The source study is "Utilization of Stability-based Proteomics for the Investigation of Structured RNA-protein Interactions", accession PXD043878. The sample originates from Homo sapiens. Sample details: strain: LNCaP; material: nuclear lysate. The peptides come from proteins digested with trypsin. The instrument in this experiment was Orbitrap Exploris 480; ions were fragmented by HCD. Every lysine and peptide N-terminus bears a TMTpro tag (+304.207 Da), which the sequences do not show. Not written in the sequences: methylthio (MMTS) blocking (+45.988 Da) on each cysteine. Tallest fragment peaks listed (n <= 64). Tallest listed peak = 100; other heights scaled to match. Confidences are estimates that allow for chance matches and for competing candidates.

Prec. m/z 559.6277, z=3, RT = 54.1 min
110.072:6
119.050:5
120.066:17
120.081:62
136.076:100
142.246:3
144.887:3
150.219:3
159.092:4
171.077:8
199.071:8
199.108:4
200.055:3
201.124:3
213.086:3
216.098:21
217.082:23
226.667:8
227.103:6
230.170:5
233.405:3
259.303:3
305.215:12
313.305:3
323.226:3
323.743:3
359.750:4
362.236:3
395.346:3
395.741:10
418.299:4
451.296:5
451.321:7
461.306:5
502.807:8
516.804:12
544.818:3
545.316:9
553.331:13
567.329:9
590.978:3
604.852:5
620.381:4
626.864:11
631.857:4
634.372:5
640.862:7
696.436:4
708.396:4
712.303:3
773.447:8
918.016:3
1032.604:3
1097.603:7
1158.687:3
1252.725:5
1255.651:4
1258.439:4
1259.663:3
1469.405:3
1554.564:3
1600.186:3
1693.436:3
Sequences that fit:
#1 TLRDIETFYNT - probable, 95%
Mods: only the fixed ones | Molecular formula: C69[13C]7H118N16[15N]2O24 | Calculated mass: 1675.8742 Da | Mass error: -7.7 ppm | Matched intensity: 56% | Backbone bonds with an ion: 5 of 10 | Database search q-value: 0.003 | Source protein: Eukaryotic initiation factor 4A-I (EIF4A1, P60842) | Organism: Homo sapiens | Observed mass: 1675.861 Da | Specificity: one end was not made by the enzyme | Order not fixed by the main ion series: T1-D4, I5-E6, Y9-N10
Fragment ions: 120.066 = y1, 120.081 = immonium F, 136.076 = immonium Y, 216.098 = y2-H2O, 217.082 = y2-NH3, 305.215 = tag ion, 395.741 = b4++, 516.804 = b6++, 567.329 = b7++, 631.857 = b8-H2O++, 640.862 = b8++, 773.447 = b4-NH3, 1032.604 = b6